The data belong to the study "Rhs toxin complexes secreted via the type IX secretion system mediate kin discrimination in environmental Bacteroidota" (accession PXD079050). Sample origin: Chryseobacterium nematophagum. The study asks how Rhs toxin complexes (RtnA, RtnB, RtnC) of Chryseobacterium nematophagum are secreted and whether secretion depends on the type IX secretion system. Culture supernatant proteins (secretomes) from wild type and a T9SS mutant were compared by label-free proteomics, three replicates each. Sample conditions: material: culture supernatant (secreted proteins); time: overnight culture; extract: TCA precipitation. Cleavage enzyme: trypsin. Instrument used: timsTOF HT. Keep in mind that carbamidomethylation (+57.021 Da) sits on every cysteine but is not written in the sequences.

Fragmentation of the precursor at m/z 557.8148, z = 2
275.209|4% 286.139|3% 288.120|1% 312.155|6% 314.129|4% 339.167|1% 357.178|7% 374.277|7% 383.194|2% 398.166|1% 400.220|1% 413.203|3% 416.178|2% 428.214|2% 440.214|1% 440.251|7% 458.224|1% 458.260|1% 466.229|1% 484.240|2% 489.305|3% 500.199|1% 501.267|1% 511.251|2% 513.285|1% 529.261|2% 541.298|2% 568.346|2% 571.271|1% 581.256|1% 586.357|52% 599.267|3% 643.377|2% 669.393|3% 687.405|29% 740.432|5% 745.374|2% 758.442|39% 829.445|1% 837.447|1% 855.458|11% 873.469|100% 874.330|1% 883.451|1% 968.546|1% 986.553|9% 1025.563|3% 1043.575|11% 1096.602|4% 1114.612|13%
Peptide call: AGIDATPDVKK (almost certain, 99%)
Modified residues: none
Chemical formula: C48H83N13O17
Matched intensity: 90%
Protein's organism: Chryseobacterium nematophagum
Stretches of unproven order: none
Marked peaks:
* 275.209 = y2
* 374.277 = y3
* 489.305 = y4
* 586.357 = y5
* 687.405 = y6
* 758.442 = y7
* 873.469 = y8
* 986.553 = y9
* 1043.575 = y10
* 357.178 = b4
* 428.214 = b5
* 529.261 = b6
* 568.346 = y5-H2O
* 669.393 = y6-H2O
* 740.432 = y7-H2O
* 855.458 = y8-H2O
* 968.546 = y9-H2O
* 1025.563 = y10-H2O
* 513.285 = y10-H2O++
* 339.167 = b4-H2O
* 511.251 = b6-H2O
* 400.220 = a5
* 501.267 = a6
* 1114.612 = precursor
* 286.139 = int GID
* 288.120 = int DAT
* 312.155 = int PDV
* 413.203 = int TPDV
* 440.251 = int PDVK